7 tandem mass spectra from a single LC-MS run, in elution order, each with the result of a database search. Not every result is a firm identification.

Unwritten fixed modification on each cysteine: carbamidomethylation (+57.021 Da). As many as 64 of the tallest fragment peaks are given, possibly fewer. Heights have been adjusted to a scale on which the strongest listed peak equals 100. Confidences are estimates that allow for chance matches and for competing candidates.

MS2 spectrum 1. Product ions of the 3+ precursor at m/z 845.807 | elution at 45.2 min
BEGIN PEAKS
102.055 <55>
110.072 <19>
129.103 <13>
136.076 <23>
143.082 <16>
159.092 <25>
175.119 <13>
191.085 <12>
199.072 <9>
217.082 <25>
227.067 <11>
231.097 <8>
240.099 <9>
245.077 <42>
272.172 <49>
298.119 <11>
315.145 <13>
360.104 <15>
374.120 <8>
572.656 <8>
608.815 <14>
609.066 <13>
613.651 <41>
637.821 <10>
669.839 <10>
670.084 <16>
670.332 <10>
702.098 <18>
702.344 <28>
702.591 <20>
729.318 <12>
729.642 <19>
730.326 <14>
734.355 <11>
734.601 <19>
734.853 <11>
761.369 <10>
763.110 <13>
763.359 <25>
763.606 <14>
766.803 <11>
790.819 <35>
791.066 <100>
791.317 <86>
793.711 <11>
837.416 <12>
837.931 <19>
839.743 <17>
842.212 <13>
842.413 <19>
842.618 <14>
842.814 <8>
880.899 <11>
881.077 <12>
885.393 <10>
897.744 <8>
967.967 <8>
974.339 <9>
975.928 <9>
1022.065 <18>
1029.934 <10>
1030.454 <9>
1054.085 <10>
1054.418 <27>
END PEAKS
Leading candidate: not identified

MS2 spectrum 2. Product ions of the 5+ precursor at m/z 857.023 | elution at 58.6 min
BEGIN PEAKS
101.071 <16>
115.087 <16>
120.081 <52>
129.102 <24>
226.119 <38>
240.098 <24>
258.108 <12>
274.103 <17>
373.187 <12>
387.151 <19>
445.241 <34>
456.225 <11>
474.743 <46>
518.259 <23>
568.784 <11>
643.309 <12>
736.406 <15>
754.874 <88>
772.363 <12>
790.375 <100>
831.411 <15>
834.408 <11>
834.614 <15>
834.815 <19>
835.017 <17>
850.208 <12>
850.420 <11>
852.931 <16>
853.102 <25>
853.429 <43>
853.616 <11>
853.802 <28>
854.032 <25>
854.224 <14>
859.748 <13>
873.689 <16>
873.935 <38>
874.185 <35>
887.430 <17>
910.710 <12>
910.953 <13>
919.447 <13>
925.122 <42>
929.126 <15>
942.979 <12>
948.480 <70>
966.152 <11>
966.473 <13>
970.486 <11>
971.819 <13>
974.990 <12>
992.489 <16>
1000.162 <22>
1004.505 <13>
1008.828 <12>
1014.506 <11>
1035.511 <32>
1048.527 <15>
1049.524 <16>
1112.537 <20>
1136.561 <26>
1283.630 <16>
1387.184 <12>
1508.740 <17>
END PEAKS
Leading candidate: [+42.0106]-ASGEQKFPPQQQQTQPGKEHAMTPVPQFTSPDYKPSNK
Certainty: 90%
Explained peaks: 445.241 [y4] | 736.406 [y6 +YK] | 948.480 [y8 +PD] | 474.743 [y8^2] | 1035.511 [y9 +S] | 518.259 [y9^2] | 1136.561 [y10 +T] | 568.784 [y10^2] | 1283.630 [y11 +F] | 1508.740 [y13 +PQ] | 754.874 [y13^2] | 852.931 [y15^2 +PV] | 929.126 [y25^3] | 971.819 [y26^3 +Q] | 1014.506 [y27^3 +Q] | 258.108 [b3 +[+42.0106]-ASG] | 387.151 [b4 +E] | 643.309 [b6 +QK] | 790.375 [b7 +F] | 887.430 [b8 +P] | 1112.537 [b10 +PQ] | 1004.505 [b18^2] | 859.748 [b23^3] | 1387.184 [b25^2 +PV] | 925.122 [b25^3] | 1000.162 [b27^3 +PQ] | 129.102 [y1-H2O] | 834.408 [y7-NH3] | 240.098 [b3-H2O] | 772.363 [b7-H2O] | 966.473 [b9-H2O] | 853.429 [prec-H2O^5] | 853.616 [prec-NH3^5] | 226.119 [internal PQ] | 274.103 [internal SGE] | 373.187 [internal PQF] | 101.071 [imm(Q)] | 120.081 [imm(F)]

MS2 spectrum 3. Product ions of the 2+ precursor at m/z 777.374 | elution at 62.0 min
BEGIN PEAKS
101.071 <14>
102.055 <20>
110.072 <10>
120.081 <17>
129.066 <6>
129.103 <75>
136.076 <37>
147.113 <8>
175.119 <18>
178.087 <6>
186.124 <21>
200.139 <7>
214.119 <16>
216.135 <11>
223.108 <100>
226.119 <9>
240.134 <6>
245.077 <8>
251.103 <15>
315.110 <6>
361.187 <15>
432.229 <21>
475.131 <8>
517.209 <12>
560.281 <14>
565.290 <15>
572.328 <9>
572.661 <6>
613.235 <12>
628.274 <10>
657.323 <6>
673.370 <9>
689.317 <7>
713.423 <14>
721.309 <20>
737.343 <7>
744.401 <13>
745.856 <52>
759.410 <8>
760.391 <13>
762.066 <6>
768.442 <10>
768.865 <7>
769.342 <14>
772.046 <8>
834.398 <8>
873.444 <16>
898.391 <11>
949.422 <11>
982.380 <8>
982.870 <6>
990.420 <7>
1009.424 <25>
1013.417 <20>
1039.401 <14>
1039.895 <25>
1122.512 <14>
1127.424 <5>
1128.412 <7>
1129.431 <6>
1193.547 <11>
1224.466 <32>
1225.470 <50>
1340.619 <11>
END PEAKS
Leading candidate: no confident match
A peptide near this m/z would explain some peaks: IGENKDAM[+15.9949]DGWFR, charge 2, m/z 777.86; its peaks: 175.119 [y1] | 565.290 [y4] | 657.323 [b6] | 898.391 [y7] | 990.420 [b9] | 1013.417 [y8]

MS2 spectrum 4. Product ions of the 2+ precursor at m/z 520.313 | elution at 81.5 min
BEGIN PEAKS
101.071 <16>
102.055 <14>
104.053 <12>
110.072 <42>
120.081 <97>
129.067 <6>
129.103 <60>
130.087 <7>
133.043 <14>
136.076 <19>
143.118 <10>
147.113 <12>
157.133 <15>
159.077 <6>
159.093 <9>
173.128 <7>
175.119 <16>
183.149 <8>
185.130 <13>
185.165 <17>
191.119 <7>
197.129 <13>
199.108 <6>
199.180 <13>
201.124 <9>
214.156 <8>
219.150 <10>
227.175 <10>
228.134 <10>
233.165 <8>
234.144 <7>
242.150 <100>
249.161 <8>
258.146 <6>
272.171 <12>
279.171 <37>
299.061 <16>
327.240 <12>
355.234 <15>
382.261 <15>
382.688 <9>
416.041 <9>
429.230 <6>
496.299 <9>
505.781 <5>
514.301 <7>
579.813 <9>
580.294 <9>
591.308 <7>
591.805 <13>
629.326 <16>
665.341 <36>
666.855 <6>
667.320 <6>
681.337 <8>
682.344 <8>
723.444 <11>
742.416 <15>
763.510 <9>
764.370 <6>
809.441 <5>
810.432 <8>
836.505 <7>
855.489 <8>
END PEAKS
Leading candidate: ALLIDLEPR
Certainty: 90%
Explained peaks: 175.119 [y1 +R] | 272.171 [y2 +P] | 514.301 [y4 +LE] | 629.326 [y5 +D] | 742.416 [y6 +I] | 855.489 [y7 +L] | 185.130 [b2 +AL] | 157.133 [a2] | 102.055 [imm(E)]

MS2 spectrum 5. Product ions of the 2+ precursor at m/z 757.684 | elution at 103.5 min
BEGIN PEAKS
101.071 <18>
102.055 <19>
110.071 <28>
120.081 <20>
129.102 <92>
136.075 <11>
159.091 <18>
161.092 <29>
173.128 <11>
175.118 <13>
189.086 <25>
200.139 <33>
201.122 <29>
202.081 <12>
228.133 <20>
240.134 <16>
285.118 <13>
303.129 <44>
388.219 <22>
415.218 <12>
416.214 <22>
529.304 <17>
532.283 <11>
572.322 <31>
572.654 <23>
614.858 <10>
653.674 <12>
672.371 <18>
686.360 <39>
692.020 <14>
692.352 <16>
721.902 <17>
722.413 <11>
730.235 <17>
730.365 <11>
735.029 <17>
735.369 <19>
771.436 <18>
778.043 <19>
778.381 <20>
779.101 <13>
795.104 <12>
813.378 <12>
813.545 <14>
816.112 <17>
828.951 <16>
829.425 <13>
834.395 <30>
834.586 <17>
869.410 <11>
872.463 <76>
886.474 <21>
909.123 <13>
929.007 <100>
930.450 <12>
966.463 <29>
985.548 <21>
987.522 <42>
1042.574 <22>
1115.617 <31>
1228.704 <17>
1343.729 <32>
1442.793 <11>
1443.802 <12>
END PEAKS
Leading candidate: no confident match
A peptide near this m/z would explain some peaks: TSNILSDVVDLKTSLPEWVR, charge 3, m/z 758.08; its peaks: 175.118 [y1] | 189.086 [b2] | 303.129 [b3] | 416.214 [b4] | 686.360 [y5] | 886.474 [y7] | 987.522 [y8] | 1115.617 [y9] | 1228.704 [y10] | 1343.729 [y11] | 1442.793 [y12]

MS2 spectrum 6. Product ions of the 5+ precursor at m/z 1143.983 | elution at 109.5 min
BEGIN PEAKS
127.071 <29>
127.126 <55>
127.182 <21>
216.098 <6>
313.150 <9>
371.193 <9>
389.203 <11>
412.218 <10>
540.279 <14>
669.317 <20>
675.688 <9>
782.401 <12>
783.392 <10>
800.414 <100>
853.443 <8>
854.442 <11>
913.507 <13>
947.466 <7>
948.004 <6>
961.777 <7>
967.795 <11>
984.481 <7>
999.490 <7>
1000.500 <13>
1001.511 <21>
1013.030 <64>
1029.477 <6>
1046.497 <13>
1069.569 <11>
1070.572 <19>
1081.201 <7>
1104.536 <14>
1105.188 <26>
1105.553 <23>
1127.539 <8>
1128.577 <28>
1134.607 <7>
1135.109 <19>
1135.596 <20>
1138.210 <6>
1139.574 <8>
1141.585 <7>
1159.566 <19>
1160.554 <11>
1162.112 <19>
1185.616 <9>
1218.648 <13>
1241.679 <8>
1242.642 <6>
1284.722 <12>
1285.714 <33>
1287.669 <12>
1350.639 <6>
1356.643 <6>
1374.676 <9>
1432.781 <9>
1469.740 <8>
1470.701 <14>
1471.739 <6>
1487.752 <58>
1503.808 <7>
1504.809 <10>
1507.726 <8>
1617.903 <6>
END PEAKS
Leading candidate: no reliable match

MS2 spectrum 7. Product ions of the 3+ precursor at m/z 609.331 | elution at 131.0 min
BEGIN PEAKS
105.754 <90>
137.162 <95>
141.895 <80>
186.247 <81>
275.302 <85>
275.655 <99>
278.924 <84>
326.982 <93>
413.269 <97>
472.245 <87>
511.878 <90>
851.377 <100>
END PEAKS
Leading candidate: no peptide assigned

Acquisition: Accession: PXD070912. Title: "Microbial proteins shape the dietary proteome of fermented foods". Bead-beating lysis in 5% SDS, S-Trap digestion with trypsin, 1 µg peptides on 75 cm PepMap C18 nanoLC, 140 min gradient, Orbitrap Exploris 480 DDA top-15. Sample conditions: material: tempeh; extract: SDS lysate, S-Trap tryptic peptides. Proteolysis: trypsin. Which instrument and fragmentation? Orbitrap Exploris 480 and HCD.